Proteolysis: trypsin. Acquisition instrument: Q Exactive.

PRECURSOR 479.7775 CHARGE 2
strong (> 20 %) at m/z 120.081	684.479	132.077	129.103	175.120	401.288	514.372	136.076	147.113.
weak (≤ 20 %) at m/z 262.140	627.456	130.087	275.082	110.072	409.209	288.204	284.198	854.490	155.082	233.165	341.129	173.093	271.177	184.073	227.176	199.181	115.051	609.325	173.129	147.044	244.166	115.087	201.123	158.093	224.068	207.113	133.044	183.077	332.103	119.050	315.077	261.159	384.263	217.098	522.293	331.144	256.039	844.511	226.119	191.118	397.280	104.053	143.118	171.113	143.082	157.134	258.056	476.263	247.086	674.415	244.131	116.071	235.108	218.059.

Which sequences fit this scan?
NC(cam)GLLLLR (confidence 99%)

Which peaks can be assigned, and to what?
y1 175.120
y2 288.204
y3 401.288
y4 514.372
y5 627.456
y6 684.479
y7 844.511
b2 275.082
b3 332.103
y1-NH3 158.093
y2-NH3 271.177
y3-NH3 384.263
b2-NH3 258.056
b3-NH3 315.077
a2 247.086
GLL internal 284.198
C(cam)GL internal 331.144
GLLL internal 397.280
imm(C(cam)) 133.044

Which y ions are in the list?
y1, y2, y3, y4, y5, y6 and y7.

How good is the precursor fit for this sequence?
The calculated m/z is 479.7788, so the error is -2.6 ppm.

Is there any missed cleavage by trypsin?
Count: 0.